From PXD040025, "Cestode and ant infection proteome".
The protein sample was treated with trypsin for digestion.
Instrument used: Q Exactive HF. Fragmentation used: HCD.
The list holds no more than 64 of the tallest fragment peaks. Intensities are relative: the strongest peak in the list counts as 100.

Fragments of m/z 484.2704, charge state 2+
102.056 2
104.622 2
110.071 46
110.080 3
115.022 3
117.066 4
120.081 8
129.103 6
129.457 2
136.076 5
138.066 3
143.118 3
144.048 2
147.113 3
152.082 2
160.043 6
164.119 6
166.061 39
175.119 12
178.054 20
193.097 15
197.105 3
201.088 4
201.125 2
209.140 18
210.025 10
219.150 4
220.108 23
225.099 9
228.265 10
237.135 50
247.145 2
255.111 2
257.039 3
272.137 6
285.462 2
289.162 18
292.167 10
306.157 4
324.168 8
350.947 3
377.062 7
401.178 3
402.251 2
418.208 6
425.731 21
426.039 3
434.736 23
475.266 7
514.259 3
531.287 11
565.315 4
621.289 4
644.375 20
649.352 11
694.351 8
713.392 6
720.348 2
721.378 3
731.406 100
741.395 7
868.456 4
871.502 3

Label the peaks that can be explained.
y1 (175.119), y2 (289.162), y3 (418.208), y4 (531.287), y5 (644.375), y6 (731.406), y7 (868.456), y7²⁺ (434.736), b2 (237.135), b3 (324.168), y2-NH3 (272.137), y3-NH3 (401.178), y4-NH3 (514.259), y6-H2O (713.392), y7-H2O²⁺ (425.731), b3-H2O (306.157), a2 (209.140), p-H2O²⁺ (475.266), HS-CO internal (197.105), SI internal (201.125), HS internal (225.099), immonium E (102.056), immonium H (110.071)

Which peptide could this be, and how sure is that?
VHSILENR [99%]

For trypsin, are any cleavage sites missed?
No missed sites.

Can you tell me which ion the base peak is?
At m/z 731.406 the ion is y6, which denotes the last 6 residues (SILENR), charge 1+.

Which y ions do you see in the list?
y1, y2, y3, y4, y5, y6 and y7.